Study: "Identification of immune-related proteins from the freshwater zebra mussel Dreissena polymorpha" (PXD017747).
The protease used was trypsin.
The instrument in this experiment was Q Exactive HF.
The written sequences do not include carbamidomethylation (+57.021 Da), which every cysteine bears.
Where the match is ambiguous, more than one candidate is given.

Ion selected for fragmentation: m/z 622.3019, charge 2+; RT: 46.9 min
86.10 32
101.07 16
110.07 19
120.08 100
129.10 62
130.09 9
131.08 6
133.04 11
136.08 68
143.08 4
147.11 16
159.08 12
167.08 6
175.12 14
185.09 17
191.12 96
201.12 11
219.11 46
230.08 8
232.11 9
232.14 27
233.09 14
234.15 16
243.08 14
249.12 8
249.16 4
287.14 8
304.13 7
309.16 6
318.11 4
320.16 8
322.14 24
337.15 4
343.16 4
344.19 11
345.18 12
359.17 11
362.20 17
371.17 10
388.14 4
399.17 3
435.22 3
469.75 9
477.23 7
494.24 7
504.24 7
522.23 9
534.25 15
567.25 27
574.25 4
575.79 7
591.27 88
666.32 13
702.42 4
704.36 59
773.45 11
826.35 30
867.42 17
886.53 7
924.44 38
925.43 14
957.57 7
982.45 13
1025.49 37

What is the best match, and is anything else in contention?
AFTGYLGGDQSK
Certainty: confident

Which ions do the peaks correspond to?
120.08 (imm F), 191.12 (a2+), 591.27 (y6+), 136.08 (imm Y), 129.10 (y1-H2O+), 704.36 (y7+), 219.11 (b2+), 924.44 (y9+), 1025.49 (y10+), 86.10 (imm L/I), 322.14 (int(TGY)), 362.20 (y3+), 867.42 (y8+), 101.07 (imm Q), 234.15 (y2+), 147.11 (y1+), 534.25 (y5+), 345.18 (y3-NH3+), 359.17 (b4-H2O+), 344.19 (y3-H2O+), 130.09 (y1-NH3+), 522.23 (b5-H2O+), 320.16 (b3+), 249.12 (int(FT)), 287.14 (y6-H2O++), 230.08 (int(GGD)), 504.24 (y10-H2O++), 304.13 (int(TGY-H2O)), 477.23 (y4+), 343.16 (int(LGGD)), 574.25 (y6-NH3+), 388.14 (int(GDQS)), 435.22 (int(TGYL))
Further peaks fit a co-eluting peptide: ASQALAVNISAAK (2+), giving 159.08 (b2+), 702.42 (y7+), 773.45 (y8+), 886.53 (y9+), 957.57 (y10+)